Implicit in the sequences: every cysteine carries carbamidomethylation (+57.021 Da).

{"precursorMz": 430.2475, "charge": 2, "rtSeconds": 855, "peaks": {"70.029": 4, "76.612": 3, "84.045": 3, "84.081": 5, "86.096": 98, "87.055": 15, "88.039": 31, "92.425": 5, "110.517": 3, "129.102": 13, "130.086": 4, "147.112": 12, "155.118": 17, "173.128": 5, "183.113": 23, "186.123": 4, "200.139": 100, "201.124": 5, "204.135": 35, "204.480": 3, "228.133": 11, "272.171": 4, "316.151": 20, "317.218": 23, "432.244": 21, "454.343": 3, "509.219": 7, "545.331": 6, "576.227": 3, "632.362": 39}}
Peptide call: NLSLDLGK
Estimated probability: 99%
Calculated monoisotopic mass: 858.4811 Da
Precursor error: -0.7 ppm
Intensity explained: 90%
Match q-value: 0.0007
Species: Helicobacter pylori
Measured neutral mass: 858.480 Da
Residues whose order the peaks leave open: N1-L2
Labelled peaks:
84.081 → Imm-K-NH3
86.096 → Imm-L/I
87.055 → a1
88.039 → Imm-D
129.102 → y1-H2O
130.086 → y1-NH3
147.112 → y1
173.128 → int LS-CO
183.113 → int LS-H2O
186.123 → y2-H2O
200.139 → a2
201.124 → int LS
204.135 → y2
228.133 → b2
316.151 → int SLD
317.218 → y3
432.244 → y4
545.331 → y5
632.362 → y6

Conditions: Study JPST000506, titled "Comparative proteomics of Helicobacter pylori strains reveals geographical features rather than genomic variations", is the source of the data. Experimental condition: organism: Helicobacter pylori. Peptides were produced with trypsin as the protease.